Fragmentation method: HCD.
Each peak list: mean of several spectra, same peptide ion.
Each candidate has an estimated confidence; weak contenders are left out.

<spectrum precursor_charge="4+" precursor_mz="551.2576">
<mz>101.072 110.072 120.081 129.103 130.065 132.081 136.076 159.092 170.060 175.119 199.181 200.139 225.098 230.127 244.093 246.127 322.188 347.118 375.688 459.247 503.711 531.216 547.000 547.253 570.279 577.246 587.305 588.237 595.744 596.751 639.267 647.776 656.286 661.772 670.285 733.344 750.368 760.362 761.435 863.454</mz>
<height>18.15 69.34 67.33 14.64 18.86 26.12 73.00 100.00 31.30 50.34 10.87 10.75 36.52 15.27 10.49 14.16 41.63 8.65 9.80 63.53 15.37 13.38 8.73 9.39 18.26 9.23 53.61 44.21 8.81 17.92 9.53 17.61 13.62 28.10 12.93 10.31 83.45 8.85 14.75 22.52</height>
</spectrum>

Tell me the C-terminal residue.
R = arginine.

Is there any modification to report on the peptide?
Yes. The peptide carries the following: carbamidomethylation on C2.

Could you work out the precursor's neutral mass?
2201.001 Da, obtained as 4 × (m/z − 1.00728).

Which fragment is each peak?
175.119 y1 +R, 322.188 y2 +F, 459.247 y3 +H, 230.127 y3 2+, 587.305 y4 +Q, 750.368 y5 +Y, 375.688 y5 2+, 863.454 y6 +L, 347.118 b2 +WC[Carbamidomethyl], 596.751 b9 2+, 670.285 b10 2+ +F, 570.279 y4-NH3, 733.344 y5-NH3, 531.216 b8-NH3 2+, 588.237 b9-NH3 2+, 661.772 b10-NH3 2+, 547.000 precursor-NH3 4+, 225.098 int(SH), 244.093 int(EN), 101.072 imm. Q, 110.072 imm. H, 120.081 imm. F, 136.076 imm. Y, 159.092 imm. W, 547.253 precursor-NH3 4+ isotope

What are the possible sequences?
WC[Carbamidomethyl]LSHHQENFLYQHFR
Chance of being right: 0.99
Alternative assignments: none close

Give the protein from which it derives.
Phosphomethylpyrimidine synthase (thiC, P30136), residues 362 to 377.

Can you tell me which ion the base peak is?
m/z 159.092 is imm. W: the immonium ion of tryptophan.